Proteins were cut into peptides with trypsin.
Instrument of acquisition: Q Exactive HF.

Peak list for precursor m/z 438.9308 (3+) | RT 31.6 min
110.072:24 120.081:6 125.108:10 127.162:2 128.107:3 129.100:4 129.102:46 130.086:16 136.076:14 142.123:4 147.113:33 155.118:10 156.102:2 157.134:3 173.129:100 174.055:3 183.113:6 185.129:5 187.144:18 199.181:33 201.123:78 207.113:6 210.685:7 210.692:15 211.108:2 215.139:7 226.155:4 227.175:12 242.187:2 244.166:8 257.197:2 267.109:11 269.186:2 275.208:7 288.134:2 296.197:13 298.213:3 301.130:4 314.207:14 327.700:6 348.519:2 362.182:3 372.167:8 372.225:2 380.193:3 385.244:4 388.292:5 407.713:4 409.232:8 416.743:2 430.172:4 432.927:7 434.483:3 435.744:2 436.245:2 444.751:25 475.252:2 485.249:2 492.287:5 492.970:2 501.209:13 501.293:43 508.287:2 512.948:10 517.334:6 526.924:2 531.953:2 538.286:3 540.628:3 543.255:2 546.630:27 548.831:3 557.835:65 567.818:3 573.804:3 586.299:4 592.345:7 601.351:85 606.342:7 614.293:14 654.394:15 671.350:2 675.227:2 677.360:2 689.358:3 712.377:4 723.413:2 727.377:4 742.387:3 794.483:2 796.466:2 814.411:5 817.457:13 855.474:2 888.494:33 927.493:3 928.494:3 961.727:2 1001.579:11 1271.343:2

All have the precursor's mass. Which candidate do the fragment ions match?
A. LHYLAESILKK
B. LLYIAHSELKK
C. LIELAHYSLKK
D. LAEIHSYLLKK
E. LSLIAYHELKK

Result: E, LSLIAYHELKK. b and y ions matched to peaks: 8 for A, 7 for B, 6 for C, 8 for D and 17 for E.

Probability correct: 99%
Peak identities: [(173.129, "a2+"), (601.351, "y10++"), (201.123, "b2+"), (557.835, "y9++"), (129.102, "y1-H2O+"), (501.293, "y8++"), (888.494, "y7+"), (147.113, "y1+"), (199.181, "internal LI-CO"), (444.751, "y7++"), (110.072, "imm(H)"), (130.086, "y1-NH3+"), (654.394, "y5+"), (136.076, "imm(Y)"), (314.207, "b3+"), (296.197, "b3-H2O+"), (501.209, "internal AYHE"), (817.457, "y6+"), (227.175, "internal LI"), (1001.579, "y8+"), (267.109, "internal HE"), (409.232, "y6++"), (372.167, "internal AYH"), (432.927, "prec-H2O+++"), (275.208, "y2+"), (592.345, "y10-H2O++"), (327.700, "y5++"), (517.334, "y4+"), (183.113, "b2-H2O+"), (388.292, "y3+"), (185.129, "internal IA"), (492.287, "y8-H2O++"), (430.172, "internal YHE"), (385.244, "internal SLIA"), (301.130, "internal YH"), (157.134, "internal IA-CO"), (380.193, "internal HEL"), (928.494, "b8+ isotope"), (548.831, "y9-H2O++"), (927.493, "b8+"), (362.182, "internal HEL-H2O"), (298.213, "internal LIA"), (372.225, "y9+++"), (508.287, "internal HELK"), (543.255, "internal YHEL"), (242.187, "internal LK"), (257.197, "y2-H2O+"), (485.249, "internal IAYH"), (436.245, "y7-H2O++ isotope"), (435.744, "y7-H2O++")]